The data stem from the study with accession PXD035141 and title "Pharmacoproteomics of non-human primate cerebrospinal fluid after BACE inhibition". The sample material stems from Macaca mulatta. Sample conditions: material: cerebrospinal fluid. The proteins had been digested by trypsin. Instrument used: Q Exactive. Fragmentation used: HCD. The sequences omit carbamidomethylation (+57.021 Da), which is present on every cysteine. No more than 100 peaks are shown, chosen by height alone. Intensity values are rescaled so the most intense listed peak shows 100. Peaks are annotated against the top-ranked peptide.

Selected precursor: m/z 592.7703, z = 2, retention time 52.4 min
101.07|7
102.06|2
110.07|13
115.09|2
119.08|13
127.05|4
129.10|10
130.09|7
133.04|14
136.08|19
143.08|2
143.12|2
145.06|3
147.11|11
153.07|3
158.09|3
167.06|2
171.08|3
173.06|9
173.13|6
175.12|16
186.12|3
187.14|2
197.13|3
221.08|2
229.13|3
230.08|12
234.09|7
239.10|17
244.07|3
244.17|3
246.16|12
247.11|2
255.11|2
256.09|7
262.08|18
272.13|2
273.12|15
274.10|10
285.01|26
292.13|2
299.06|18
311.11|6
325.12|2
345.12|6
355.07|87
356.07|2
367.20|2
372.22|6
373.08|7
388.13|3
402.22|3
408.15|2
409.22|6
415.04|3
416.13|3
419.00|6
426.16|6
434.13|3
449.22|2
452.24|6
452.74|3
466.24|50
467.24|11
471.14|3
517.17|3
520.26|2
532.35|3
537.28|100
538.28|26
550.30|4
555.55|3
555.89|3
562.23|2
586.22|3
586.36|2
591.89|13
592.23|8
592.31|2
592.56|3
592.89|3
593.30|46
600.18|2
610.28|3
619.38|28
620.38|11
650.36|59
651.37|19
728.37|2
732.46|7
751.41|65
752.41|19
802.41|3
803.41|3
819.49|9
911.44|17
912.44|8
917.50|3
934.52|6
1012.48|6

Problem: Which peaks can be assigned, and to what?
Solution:
imm. C(cam): 133.04
imm. Y: 136.08
a2: 145.06
y1-NH3: 158.09
b2: 173.06
y1: 175.12
y2-NH3: 229.13
int TC-CO: 234.09
int TC-H2O: 244.07
y2: 246.16
b3-H2O: 256.09
int TC: 262.08
b3: 274.10
int AGY: 292.13
y7-H2O(2+): 367.20
y3: 409.22
b4-H2O: 416.13
b4: 434.13
y4-NH3: 449.22
y4: 466.24
y4 isotope: 467.24
b5-H2O: 517.17
y5: 537.28
y5 isotope: 538.28
y6: 650.36
y6 isotope: 651.37
y7: 751.41
y7 isotope: 752.41
y8: 911.44
y8 isotope: 912.44
y9: 1012.48

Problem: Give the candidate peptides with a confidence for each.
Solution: GDTCTIAGYAR [very high, 99%]

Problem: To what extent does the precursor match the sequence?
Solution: Theoretical m/z = 592.7719, thus error = -2.6 ppm.

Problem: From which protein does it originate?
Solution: Follistatin like 4 (FSTL4, F6V809), residues 141 to 151; it is shared, with other genes numbering 1.